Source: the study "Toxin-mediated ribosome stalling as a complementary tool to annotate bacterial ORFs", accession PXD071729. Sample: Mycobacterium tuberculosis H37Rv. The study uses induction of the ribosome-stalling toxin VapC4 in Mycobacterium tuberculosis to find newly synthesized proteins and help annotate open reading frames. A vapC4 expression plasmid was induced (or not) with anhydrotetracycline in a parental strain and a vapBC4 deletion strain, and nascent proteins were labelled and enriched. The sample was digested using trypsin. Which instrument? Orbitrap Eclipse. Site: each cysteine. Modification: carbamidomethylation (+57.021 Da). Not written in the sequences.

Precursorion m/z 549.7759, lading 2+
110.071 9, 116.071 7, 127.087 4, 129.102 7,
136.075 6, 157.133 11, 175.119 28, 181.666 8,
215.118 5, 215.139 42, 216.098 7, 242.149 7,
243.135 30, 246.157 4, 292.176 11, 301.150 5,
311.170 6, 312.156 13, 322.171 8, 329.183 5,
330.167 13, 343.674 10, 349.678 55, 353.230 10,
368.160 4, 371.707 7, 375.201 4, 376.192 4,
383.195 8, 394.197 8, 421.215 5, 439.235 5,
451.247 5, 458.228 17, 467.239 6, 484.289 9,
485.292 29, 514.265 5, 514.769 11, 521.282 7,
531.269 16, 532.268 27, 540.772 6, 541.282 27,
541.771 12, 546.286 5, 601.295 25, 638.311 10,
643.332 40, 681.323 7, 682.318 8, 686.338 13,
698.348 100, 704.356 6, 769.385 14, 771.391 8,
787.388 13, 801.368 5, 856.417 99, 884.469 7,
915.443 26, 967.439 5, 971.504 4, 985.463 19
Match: IESAPPEAER, probability 99%
Share of listed intensity explained: 50%; Bond coverage: 7 of 9; Residues whose order the peaks leave open: P6-E7, A8-E9
What each peak is:
y(1)	175.119
a(2)	215.139
b(2)	243.135
y(5)^2	301.150
b(3)-18	312.156
b(3)	330.167
y(6)^2	349.678
y(3)	375.201
y(7)-18^2	376.192
b(4)-18	383.195
precursor-18^2	540.772
y(5)	601.295
y(6)-17	681.323
y(6)	698.348
y(7)	769.385
y(8)	856.417
y(9)	985.463
Likely co-fragmented peptide: QSLQPHYAR (2+, m/z 550.29): b(2) 216.098, y(2) 246.157, b(3) 329.183, y(5) 643.332, y(6) 771.391, y(8) 971.504